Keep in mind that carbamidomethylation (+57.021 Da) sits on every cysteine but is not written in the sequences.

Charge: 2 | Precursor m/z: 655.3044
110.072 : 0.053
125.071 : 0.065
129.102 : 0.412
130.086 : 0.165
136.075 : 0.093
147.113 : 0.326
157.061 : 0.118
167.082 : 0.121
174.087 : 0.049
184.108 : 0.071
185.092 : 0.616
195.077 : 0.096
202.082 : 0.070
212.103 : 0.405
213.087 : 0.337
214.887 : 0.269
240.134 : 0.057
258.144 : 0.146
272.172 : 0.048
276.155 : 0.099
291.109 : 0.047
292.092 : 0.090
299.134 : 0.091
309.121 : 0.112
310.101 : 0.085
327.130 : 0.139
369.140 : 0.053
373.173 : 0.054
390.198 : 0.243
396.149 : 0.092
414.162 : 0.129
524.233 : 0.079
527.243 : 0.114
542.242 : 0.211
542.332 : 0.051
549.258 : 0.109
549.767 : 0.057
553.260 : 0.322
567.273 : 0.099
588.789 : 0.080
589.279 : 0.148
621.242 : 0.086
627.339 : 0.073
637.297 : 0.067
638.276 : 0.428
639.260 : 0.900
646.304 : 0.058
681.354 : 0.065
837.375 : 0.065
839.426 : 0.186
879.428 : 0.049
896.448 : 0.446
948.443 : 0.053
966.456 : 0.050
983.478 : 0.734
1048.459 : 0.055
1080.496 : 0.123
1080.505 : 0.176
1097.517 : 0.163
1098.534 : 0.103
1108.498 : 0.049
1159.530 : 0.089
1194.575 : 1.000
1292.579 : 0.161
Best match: DPNSGGTKYNEK
Posterior probability: 99%
Alternatives: none
Modified residues: none; Theoretical neutral mass: 1308.5946 Da; Precursor error: -0.3 ppm; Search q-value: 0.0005; Termini: one end was not made by the enzyme; Order taken from the database: G6-T7
Peak annotations: 129.102 is y1-H2O; 130.086 is y1-NH3; 136.075 is imm Y; 147.113 is y1; 174.087 is internal-NS-CO; 184.108 is internal-PN-CO; 185.092 is a2; 195.077 is b2-H2O; 202.082 is internal-NS; 212.103 is internal-PN; 213.087 is b2; 258.144 is y2-H2O; 276.155 is y2; 299.134 is a3; 309.121 is b3-H2O; 310.101 is b3-NH3; 327.130 is b3; 373.173 is y3-NH3; 390.198 is y3; 396.149 is b4-H2O; 414.162 is b4; 553.260 is y4; 588.789 is y11-H2O++; 589.279 is y11-NH3++; 646.304 is prec-H2O++; 681.354 is y5; 839.426 is y7; 879.428 is y8-NH3; 896.448 is y8; 966.456 is y9-NH3; 983.478 is y9; 1080.496 is y10-NH3; 1097.517 is y10; 1194.575 is y11

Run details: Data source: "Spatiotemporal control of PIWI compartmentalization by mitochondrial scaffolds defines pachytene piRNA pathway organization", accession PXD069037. The biological material was derived from Mus musculus. Digestion protease: trypsin. Run on Q Exactive. Fragment peaks have been charge-reduced to 1+ wherever their charge could be determined.